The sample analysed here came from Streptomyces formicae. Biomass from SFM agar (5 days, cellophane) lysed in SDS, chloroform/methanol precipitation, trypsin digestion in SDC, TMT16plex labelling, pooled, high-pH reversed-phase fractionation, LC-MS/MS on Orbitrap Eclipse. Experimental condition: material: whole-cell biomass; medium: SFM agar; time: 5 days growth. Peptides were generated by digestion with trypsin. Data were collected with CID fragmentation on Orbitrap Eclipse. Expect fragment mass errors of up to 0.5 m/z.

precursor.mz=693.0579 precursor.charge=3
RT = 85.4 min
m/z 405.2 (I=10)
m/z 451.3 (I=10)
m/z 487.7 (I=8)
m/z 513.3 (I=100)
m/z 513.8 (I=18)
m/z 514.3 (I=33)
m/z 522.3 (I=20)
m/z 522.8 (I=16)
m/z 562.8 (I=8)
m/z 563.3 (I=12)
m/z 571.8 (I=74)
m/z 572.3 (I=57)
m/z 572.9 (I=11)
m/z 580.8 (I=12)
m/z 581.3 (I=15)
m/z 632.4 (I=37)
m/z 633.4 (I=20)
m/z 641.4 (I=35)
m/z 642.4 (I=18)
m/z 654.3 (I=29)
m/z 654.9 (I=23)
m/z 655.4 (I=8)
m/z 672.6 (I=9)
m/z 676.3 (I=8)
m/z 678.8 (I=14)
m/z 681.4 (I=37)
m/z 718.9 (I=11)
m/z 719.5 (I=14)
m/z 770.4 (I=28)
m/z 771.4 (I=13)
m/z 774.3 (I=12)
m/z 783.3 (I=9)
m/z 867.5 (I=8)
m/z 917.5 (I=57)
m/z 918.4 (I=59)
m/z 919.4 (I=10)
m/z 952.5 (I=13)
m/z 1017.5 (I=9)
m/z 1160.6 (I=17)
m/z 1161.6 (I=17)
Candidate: (tmtpro)-ITLPSGTSVFEQPAGLR, 90%
Molecular formula: C87[13C]7H154N22[15N]2O28 | Monoisotopic mass: 2076.1540 Da | Precursor error: -1.0 ppm | Backbone bonds with an ion: 6 of 16 | Protein match: phospholipase C (KY5_5660, A0A291QGJ5) | Organism: Streptomyces formicae | Neutral mass: 2076.152 Da | Termini: one end was not made by the enzyme | Order not shown by the fragments: I1-L3, P4-V9, P13-L16
Fragment matches: 513.3 is y_5 | 522.3 is b_8-H2O^2 | 571.8 is b_9-H2O^2 | 581.3 is b_9^2 | 632.4 is b_3 | 633.4 is b_3 13C | 641.4 is y_6 | 642.4 is y_6 13C | 654.3 is b_10^2 | 718.9 is b_11^2 | 770.4 is y_7 | 771.4 is y_7 13C | 783.3 is b_12^2 | 917.5 is y_8 | 952.5 is b_16^2 | 1160.6 is b_9